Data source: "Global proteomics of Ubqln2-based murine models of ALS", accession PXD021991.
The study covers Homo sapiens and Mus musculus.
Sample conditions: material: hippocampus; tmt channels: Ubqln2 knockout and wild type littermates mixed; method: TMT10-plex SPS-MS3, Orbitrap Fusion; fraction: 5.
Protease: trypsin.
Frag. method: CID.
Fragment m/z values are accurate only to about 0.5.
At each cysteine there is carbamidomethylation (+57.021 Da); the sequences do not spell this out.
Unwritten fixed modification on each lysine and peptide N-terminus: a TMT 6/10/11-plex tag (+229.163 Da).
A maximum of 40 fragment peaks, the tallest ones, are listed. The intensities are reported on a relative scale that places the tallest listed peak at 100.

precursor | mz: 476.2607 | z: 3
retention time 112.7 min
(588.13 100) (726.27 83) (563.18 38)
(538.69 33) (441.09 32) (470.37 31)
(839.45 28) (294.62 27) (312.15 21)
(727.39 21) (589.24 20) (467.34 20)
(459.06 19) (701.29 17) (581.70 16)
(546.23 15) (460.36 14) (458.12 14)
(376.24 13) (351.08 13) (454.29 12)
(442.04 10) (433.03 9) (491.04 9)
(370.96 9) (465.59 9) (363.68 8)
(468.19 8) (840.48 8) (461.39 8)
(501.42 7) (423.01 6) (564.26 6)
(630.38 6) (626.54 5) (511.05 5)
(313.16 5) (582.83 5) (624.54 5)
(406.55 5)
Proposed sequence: VYAYIFEHR
Assignment confidence: firm, 99%
PTMs: only the fixed ones
Error: -0.4 ppm
Intensity explained: 66%
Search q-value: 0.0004
Neutral mass: 1425.760 Da
Marked peaks:
(588.13 100)(y4) (726.27 83)(b4) (563.18 38)(b3)
(538.69 33)(?) (441.09 32)(y3) (470.37 31)(prec-H2O^3)
(839.45 28)(b5) (294.62 27)(y4^2) (312.15 21)(y2)
(727.39 21)(b4 13C) (589.24 20)(y4 13C) (467.34 20)(?)
(459.06 19)(?) (701.29 17)(y5) (581.70 16)(?)
(546.23 15)(?) (460.36 14)(?) (458.12 14)(?)
(376.24 13)(?) (351.08 13)(y5^2) (454.29 12)(?)
(442.04 10)(y3 13C) (433.03 9)(y6^2) (491.04 9)(?)
(370.96 9)(?) (465.59 9)(?) (363.68 8)(b4^2)
(468.19 8)(?) (840.48 8)(b5 13C) (461.39 8)(?)
(501.42 7)(?) (423.01 6)(y3-H2O) (564.26 6)(b3 13C)
(630.38 6)(?) (626.54 5)(?) (511.05 5)(?)
(313.16 5)(?) (582.83 5)(?) (624.54 5)(?)
(406.55 5)(?)